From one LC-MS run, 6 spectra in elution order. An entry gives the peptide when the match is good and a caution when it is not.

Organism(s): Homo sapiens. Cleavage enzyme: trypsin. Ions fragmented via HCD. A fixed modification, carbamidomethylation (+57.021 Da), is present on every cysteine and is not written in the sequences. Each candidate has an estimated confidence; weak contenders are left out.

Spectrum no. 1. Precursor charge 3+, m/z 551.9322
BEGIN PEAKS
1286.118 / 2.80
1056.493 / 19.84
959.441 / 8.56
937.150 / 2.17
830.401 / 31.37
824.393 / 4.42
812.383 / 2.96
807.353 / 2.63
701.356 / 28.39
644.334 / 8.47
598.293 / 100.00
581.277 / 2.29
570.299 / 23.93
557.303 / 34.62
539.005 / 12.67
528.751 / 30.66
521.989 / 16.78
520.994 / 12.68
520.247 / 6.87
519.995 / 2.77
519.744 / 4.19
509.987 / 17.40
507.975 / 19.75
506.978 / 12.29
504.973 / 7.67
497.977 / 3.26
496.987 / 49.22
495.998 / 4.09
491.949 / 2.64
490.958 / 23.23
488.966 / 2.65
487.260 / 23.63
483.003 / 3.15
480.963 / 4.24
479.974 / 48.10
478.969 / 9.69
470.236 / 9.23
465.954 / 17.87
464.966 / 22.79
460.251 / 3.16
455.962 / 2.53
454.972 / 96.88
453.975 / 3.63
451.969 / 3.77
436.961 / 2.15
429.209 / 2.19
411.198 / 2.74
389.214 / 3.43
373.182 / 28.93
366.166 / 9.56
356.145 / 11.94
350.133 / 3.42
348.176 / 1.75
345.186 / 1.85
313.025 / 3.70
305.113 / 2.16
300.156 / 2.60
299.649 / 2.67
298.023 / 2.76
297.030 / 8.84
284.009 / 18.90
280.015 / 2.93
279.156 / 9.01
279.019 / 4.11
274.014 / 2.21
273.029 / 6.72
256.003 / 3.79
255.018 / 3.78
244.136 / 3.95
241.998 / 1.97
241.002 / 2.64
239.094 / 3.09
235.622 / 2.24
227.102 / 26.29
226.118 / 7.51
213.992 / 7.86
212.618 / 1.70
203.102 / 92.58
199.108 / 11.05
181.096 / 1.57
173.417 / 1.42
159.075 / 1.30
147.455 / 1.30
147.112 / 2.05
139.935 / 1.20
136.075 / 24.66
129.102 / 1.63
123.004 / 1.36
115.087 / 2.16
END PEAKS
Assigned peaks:
y1-H2O 129.102
y1 147.112
internal-PAG 226.118
b4 2+ 235.622
b2 244.136
y6 2+ 279.156
b5 2+ 299.649
a3 345.186
b6 2+ 348.176
internal-PEE 356.145
b3 373.182
y4 389.214
internal-PAGGQ 411.198
y5 460.251
b4 470.236
y11-H2O 2+ 519.744
y11 2+ 528.751
y6 557.303
a5 570.299
b5 598.293
y7 644.334
y8 701.356
y9-H2O 812.383
b7 824.393
y9 830.401
y10 959.441
y11 1056.493
Putative IDs: {"RSEPQPEEGSPAGGQK": "99%"}
Formula: C67H108N22O27; Explained intensity: 36%; Organism: Homo sapiens; Residues the ladder does not order: R1-S2, G13-Q15

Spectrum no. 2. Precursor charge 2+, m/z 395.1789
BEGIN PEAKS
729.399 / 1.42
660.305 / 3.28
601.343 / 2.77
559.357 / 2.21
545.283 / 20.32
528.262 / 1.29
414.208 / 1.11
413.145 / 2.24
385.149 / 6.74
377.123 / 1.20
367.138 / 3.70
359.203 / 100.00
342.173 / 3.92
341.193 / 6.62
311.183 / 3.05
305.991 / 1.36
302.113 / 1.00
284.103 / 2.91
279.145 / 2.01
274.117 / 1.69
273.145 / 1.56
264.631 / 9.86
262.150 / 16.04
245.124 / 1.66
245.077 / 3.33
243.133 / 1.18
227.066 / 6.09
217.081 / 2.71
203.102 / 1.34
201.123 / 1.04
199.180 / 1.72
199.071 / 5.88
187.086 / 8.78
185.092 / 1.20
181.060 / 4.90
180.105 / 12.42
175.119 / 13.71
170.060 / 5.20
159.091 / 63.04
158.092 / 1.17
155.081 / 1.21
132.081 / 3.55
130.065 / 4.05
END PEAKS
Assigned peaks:
y1-NH3 158.092
imm W 159.091
y1 175.119
internal-PS 185.092
a2 217.081
b2-H2O 227.066
b2 245.077
y2-NH3 245.124
y2 262.150
y4-NH3 2+ 264.631
y4 2+ 273.145
internal-DW-CO 274.117
internal-DW 302.113
y3-H2O 341.193
y3-NH3 342.173
y3 359.203
b3-H2O 413.145
y4 545.283
y5 660.305
Putative IDs: {"EDWPSR": "99%"}
Formula: C34H48N10O12; Explained intensity: 76%; Organism: Homo sapiens; Residues the ladder does not order: none

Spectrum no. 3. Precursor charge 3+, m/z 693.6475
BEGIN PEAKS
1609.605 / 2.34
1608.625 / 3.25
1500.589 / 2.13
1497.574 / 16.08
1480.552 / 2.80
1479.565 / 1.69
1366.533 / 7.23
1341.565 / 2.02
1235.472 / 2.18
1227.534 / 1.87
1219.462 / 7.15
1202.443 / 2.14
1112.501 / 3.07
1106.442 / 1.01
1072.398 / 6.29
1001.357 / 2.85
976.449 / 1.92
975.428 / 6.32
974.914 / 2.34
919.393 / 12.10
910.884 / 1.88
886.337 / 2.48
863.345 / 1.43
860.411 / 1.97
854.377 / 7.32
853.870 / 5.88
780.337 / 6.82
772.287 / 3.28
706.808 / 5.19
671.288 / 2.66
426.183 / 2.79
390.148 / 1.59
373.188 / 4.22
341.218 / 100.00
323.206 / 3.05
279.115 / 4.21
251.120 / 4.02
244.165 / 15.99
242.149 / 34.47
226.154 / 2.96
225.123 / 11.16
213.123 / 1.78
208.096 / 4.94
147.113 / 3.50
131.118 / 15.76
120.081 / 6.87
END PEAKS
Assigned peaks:
imm F 120.081
y1 147.113
b2-NH3 225.123
y2-H2O 226.154
b2 242.149
y2 244.165
internal-MF-CO 251.120
internal-MF 279.115
y3-H2O 323.206
y3 341.218
b3 373.188
internal-MFF 426.183
y11 2+ 671.288
y12 2+ 706.808
y13 2+ 780.337
y14 2+ 853.870
y14 2+ isotope 854.377
y7 860.411
y15-NH3 2+ 910.884
y15 2+ 919.393
y16-NH3 2+ 974.914
y8 975.428
y9 1112.501
y10 1227.534
y11 1341.565
Putative IDs: {"LQMFFANN[Deamidated]HDQEFDPPK": "80%", "LQMFFAN[Deamidated]NHDQEFDPPK": "20%"}
Organism: Homo sapiens

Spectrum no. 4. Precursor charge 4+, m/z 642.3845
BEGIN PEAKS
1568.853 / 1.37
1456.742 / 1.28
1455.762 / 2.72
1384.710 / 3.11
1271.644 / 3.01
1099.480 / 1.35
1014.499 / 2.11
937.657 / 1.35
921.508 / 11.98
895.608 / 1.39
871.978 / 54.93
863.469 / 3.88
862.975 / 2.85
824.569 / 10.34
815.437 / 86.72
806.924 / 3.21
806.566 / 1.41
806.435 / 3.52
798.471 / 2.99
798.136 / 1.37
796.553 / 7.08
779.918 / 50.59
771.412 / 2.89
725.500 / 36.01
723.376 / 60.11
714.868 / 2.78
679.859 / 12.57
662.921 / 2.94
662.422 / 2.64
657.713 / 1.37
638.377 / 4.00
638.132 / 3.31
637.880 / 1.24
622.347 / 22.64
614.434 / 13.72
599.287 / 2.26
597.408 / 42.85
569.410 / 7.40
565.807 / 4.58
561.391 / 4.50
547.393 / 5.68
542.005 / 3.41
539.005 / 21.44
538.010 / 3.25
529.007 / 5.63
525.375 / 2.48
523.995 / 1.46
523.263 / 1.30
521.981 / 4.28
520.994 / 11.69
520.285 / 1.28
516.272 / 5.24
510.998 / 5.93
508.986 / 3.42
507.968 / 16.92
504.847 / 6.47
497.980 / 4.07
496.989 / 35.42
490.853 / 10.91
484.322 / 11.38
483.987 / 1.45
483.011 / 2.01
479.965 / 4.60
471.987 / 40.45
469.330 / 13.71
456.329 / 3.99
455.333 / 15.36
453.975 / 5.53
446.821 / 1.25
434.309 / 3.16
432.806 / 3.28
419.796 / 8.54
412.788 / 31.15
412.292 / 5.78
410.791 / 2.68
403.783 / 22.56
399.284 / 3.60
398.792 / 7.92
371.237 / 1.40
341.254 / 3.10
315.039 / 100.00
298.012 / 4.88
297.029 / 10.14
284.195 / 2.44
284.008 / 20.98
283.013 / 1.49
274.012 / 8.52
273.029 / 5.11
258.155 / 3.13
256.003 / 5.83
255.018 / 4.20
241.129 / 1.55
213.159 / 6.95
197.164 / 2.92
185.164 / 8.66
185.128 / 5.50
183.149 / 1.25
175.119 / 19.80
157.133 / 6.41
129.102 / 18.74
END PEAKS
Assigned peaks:
internal-LA-CO 157.133
y1 175.119
internal-LA 185.128
internal-VL-CO 185.164
internal-VL 213.159
b2-NH3 241.129
b2 258.155
internal-VLA 284.195
internal-LKV 341.254
b3 371.237
b7-H2O 2+ 403.783
internal-KVLA 412.292
b7 2+ 412.788
a4 456.329
b8 2+ 469.330
b4 484.322
b9 2+ 504.847
y8 2+ 516.272
y13 3+ 520.285
b10 2+ 561.391
y9 2+ 565.807
a5 569.410
b5 597.408
y5 599.287
y10 2+ 622.347
precursor-H2O 4+ 637.880
precursor-NH3 4+ 638.132
precursor-NH3 4+ isotope 638.377
b12 2+ 662.422
b12 2+ isotope 662.921
y11 2+ 679.859
y12-NH3 2+ 714.868
y12 2+ 723.376
b6 725.500
y13-NH3 2+ 771.412
y13 2+ 779.918
b21 3+ 798.136
b21 3+ isotope 798.471
y14-H2O 2+ 806.435
b7-H2O 806.566
y14-NH3 2+ 806.924
y14 2+ 815.437
b7 824.569
y15-H2O 2+ 862.975
y15-NH3 2+ 863.469
y15 2+ 871.978
y16 2+ 921.508
b8 937.657
Putative IDs: {"TRLLLKVLAISDLVIYRTHADR": "99%"}
Formula: C116H200N34O31; Explained intensity: 57%; Organism: Homo sapiens; Residues the ladder does not order: T1-R2, I15-R17, T18-D21

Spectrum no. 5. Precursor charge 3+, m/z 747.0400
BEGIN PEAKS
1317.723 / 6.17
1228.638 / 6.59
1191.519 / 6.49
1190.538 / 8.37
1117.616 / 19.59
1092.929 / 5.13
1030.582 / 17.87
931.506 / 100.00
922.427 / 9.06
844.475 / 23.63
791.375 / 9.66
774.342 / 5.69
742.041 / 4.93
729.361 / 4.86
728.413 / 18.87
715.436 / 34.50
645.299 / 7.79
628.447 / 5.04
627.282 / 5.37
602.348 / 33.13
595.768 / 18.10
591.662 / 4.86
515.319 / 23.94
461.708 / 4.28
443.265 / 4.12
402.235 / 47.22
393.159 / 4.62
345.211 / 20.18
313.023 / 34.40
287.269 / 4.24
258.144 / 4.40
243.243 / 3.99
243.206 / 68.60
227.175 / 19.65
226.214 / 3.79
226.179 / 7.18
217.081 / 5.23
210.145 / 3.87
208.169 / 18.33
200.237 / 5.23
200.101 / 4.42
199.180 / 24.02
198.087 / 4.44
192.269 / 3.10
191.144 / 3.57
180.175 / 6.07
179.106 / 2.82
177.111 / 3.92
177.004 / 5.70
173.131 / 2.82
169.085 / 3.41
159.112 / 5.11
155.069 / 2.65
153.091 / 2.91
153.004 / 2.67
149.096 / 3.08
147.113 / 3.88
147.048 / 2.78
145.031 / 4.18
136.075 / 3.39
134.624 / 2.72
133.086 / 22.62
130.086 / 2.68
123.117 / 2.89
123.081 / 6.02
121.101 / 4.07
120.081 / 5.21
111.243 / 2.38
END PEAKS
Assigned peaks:
imm F 120.081
y1-NH3 130.086
y1 147.113
a2 199.180
internal-AQ 200.101
internal-SE 217.081
b2 227.175
internal-SLG 258.144
y3 345.211
internal-MNF 393.159
y4 402.235
y5 515.319
y6 602.348
b6-NH3 627.282
y7 715.436
b7-NH3 774.342
b7 791.375
y8 844.475
b8 922.427
y9 931.506
y10 1030.582
y11 1117.616
b11-H2O 1190.538
b11-NH3 1191.519
y12-NH3 1228.638
Putative IDs: {"LLDGMNFMAQSVSELSLGPTK at M+1": "85%", "LLDGMNFMAQ[Deamidated]SVSELSLGPTK": "5%"}
Formula: C97H160N24O32S2; Explained intensity: 57%; Organism: Homo sapiens; Residues the ladder does not order: D3-F7, A9-Q10, P19-T20

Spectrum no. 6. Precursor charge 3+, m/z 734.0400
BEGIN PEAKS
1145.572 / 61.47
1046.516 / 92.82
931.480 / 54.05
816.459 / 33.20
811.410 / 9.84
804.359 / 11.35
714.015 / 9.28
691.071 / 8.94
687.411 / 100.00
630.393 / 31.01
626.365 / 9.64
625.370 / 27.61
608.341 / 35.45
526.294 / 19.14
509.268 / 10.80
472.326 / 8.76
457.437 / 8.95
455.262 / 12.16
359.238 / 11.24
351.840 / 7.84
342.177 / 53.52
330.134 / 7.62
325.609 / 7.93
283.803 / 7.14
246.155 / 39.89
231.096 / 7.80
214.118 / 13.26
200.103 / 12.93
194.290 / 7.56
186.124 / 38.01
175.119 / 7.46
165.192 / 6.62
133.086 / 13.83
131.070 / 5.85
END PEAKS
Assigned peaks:
y1 175.119
a2 186.124
b2 214.118
internal-TE 231.096
y2 246.155
b3 342.177
y3 359.238
b4 455.262
y4 472.326
b5-NH3 509.268
b5 526.294
b6-NH3 608.341
b6 625.370
y6 630.393
y7 687.411
y8 816.459
y9 931.480
y10 1046.516
y11 1145.572
Putative IDs: {"NVQLAVTEAQ[Deamidated]VDDEGGTLIAR": "95%"}
Formula: C92H154N26O36; Explained intensity: 83%; Organism: Homo sapiens; Residues the ladder does not order: N1-V2, T7-Q10, G16-T17